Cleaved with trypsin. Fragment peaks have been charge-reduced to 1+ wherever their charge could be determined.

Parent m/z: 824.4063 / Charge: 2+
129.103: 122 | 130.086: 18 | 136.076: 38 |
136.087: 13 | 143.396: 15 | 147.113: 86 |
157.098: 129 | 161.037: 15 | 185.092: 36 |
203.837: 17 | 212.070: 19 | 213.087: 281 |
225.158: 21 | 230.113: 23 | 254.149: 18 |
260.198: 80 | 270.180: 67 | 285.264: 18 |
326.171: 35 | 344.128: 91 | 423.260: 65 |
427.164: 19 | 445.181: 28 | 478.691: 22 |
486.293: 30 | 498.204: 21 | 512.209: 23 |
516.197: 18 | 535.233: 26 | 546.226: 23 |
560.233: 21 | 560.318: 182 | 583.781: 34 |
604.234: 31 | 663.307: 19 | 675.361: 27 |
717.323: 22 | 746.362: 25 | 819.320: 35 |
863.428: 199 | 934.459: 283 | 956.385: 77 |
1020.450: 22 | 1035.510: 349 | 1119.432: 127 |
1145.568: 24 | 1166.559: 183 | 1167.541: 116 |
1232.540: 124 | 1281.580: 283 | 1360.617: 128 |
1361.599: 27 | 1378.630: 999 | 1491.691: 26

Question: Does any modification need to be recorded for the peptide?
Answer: No, none.

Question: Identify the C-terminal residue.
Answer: Lysine (K)

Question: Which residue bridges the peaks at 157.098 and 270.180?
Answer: Delta = 113.082; match: leucine or isoleucine (L/I) (residue mass 113.084).

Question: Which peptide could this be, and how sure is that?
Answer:
1. GVLPDMTASTDHYIK (99%)

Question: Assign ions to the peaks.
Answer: y12 = 1378.630 | y9 = 1035.510 | y8 = 934.459 | y11 = 1281.580 | PD internal = 213.087 | y7 = 863.428 | y10 = 1166.559 | y4 = 560.318 | b2 = 157.098 | y12-H2O = 1360.617 | a2 = 129.103 | PDM internal = 344.128 | y1 = 147.113 | y2 = 260.198 | b3 = 270.180 | y3 = 423.260 | imm. Y = 136.076 | PD-CO internal = 185.092 | LPD internal = 326.171 | y10++ = 583.781 | y12-NH3 = 1361.599 | y13++ = 746.362 | y1-NH3 = 130.086

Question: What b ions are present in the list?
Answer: b2 and b3.